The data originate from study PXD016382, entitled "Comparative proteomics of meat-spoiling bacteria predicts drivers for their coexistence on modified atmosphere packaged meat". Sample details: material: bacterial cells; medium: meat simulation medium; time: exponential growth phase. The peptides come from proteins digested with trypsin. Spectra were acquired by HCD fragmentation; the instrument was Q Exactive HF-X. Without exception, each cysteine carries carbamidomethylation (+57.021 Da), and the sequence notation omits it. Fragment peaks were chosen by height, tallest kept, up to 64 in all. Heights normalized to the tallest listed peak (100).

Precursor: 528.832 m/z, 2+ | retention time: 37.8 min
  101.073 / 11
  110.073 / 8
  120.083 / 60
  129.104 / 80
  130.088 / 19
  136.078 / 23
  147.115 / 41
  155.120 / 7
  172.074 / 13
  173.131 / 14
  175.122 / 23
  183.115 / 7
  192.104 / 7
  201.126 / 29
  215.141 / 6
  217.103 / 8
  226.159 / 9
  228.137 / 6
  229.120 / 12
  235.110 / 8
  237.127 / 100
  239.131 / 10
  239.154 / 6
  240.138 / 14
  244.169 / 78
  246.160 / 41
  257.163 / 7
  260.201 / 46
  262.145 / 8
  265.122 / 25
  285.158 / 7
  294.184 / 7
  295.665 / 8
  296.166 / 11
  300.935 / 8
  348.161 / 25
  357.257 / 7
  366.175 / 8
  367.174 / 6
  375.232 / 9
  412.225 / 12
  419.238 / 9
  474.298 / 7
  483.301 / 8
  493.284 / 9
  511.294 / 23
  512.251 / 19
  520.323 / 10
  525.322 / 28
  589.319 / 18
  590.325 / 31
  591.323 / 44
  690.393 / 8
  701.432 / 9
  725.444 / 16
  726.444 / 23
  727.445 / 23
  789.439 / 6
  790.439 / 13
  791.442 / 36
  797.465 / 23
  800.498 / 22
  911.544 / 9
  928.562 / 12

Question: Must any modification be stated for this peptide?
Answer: No modification to report.

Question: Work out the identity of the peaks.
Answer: y1+ +K = 147.115; y2+ +L = 260.201; y3+ +D = 375.232; y4+ +V = 474.298; y6+ +NL = 701.432; y7+ +V = 800.498; y8+ +Q = 928.562; b2+ +KQ = 257.163; b7+ = 797.465; y1-H2O+ = 129.104; y1-NH3+ = 130.088; y8-NH3+ = 911.544; b2-H2O+ = 239.154; b2-NH3+ = 240.138; p-NH3++ = 520.323; imm. Q = 101.073

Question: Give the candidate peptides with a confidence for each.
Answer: KQVNLVDLK
Probability correct: 99%
Other candidates: none close

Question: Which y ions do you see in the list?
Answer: y1, y2, y3, y4, y6, y7 and y8.

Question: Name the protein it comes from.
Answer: LysR family transcriptional regulator (gltC, A0A1D2KXY6, Brochothrix thermosphacta), residues 180 to 188.

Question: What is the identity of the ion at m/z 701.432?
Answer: The m/z 701.432 peak is y6+, meaning the last 6 residues (NLVDLK), charge 1+.

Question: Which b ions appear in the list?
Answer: b2 and b7.